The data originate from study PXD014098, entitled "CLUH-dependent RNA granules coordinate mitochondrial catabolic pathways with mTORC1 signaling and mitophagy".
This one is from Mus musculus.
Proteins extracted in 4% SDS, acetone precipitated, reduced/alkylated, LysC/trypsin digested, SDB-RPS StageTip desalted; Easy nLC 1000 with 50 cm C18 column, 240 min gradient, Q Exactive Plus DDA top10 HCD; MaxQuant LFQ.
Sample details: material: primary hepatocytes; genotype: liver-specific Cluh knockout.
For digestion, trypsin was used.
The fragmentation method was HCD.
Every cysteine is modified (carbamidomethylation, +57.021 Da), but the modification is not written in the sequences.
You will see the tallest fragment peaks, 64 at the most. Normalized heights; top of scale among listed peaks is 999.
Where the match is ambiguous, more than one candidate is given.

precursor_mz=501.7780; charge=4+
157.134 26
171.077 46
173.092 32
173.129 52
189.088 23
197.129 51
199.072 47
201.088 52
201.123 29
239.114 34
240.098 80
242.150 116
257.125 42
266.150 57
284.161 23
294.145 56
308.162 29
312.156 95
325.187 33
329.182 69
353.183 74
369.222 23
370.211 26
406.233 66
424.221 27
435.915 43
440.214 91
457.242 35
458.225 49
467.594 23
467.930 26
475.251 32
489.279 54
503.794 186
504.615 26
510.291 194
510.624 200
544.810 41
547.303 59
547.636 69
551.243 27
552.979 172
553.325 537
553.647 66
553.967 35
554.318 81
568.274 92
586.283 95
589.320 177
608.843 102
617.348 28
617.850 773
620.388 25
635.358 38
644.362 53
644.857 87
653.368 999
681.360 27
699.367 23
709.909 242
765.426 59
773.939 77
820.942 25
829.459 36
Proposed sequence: ESLQQLAEVTREGFRLK (fairly high)
Modifications: none; Elemental formula: C87H146N26O28; Calculated monoisotopic mass: 2003.0800 Da; Precursor error: +1.4 ppm; Matched intensity: 69%; Cleavages seen: 7 of 16; Protein: Glucosidase 2 subunit beta (Prkcsh, O08795); Protein positions: 125-141; Protein's organism: Mus musculus; Neutral mass: 2003.083 Da; Order not fixed by the main ion series: E1-Q4, T10-E12, G13-K17
Peak labels: AE-CO internal at 173.092 | SL-CO internal at 173.129 | a2 at 189.088 | b2-H2O at 199.072 | AE internal at 201.088 | SL internal at 201.123 | LQ internal at 242.150 | QQ internal at 257.125 | b3-H2O at 312.156 | SLQ internal at 329.182 | y9+++ at 369.222 | LQQ internal at 370.211 | y11+++ at 435.915 | b4-H2O at 440.214 | SLQQ internal at 457.242 | b4 at 458.225 | y8++ at 503.794 | y9-NH3++ at 544.810 | y9++ at 553.325 | b5-H2O at 568.274 | b5 at 586.283 | y10-H2O++ at 608.843 | y10++ at 617.850 | y5 at 620.388 | y11-H2O++ at 644.362 | y11-NH3++ at 644.857 | y11++ at 653.368 | b6-H2O at 681.360 | b6 at 699.367 | y12++ at 709.909 | y13-NH3++ at 765.426 | y13++ at 773.939 | y14-NH3++ at 829.459